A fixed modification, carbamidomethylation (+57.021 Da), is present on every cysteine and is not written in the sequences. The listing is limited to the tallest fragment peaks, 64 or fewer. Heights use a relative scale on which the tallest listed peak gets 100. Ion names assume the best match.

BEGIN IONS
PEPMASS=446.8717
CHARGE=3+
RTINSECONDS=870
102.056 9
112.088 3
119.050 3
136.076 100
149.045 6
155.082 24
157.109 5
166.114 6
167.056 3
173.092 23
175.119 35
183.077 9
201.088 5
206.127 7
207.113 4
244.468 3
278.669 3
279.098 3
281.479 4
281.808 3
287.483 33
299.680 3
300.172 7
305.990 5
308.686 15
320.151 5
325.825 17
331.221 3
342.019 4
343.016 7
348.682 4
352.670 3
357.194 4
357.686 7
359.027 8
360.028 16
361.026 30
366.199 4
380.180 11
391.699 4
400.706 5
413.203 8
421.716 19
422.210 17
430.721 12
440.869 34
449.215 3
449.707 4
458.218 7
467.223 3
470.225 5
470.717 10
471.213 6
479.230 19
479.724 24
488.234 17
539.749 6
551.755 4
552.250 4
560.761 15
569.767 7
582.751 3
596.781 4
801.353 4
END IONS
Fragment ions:
mz,ion
175.119,y(1)
331.221,y(2)
166.114,y(2)++
308.686,y(4)++
366.199,y(5)++
430.721,y(6)++
488.234,y(7)++
325.825,y(7)+++
569.767,y(8)++
380.180,y(8)+++
201.088,b(2)
582.751,b(9)++
157.109,y(1)-H2O
299.680,y(4)-H2O++
300.172,y(4)-NH3++
357.194,y(5)-H2O++
357.686,y(5)-NH3++
421.716,y(6)-H2O++
422.210,y(6)-NH3++
479.230,y(7)-H2O++
479.724,y(7)-NH3++
560.761,y(8)-H2O++
183.077,b(2)-H2O
102.056,a(1)
173.092,a(2)
440.869,precursor-H2O+++
279.098,int(YD)
112.088,imm(R-NH3)
136.076,imm(Y)
Suggested sequence: EAYDEDRERR
Posterior probability: 99%
Close rivals: n/a
Mods: none | Molecular formula: C53H83N19O22 | Precursor error: -2.0 ppm | Explained intensity: 64% | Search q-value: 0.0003 | Protein: Uncharacterized protein (CD630_15810, Q186D6) | Residues: 32-41 | Taxon: Clostridioides difficile

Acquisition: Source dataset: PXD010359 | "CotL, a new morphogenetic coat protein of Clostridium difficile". The biological material was derived from Clostridioides difficile 630. Sample details: strain: 630; material: spores; extract: total spore proteins, urea 8 M. Proteolysis: trypsin. Spectra were acquired by HCD fragmentation; the instrument was Q Exactive HF.